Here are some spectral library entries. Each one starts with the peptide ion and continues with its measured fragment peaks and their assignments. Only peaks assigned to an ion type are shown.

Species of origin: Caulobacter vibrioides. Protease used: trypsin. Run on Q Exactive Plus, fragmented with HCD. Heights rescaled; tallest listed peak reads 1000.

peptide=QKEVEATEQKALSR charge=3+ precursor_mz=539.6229
BEGIN PEAKS
(158.092 114) y1-NH3
(175.119 373) y1
(183.113 113) int LS-H2O
(201.123 305) int LS
(229.118 158) int EV
(239.150 491) b2-H2O
(240.134 695) b2-NH3
(262.150 130) y2
(342.710 284) y6-H2O(2+)
(343.204 154) y6-NH3(2+)
(369.176 352) b3-NH3
(375.234 381) y3
(446.272 1000) y4
(466.761 113) y8(2+)
(502.281 376) y9(2+)
(533.620 400) precursor-H2O(3+)
(533.954 583) precursor-NH3(3+)
(558.291 135) y10-NH3(2+)
(566.802 560) y10(2+)
(574.367 516) y5
(616.335 393) y11(2+)
(671.860 117) y12-H2O(2+)
(680.860 132) y12(2+)
(681.361 159) y12(2+) isotope
(702.424 425) y6
(831.471 96) y7
(932.510 110) y8
END PEAKS
Conf.: 0.99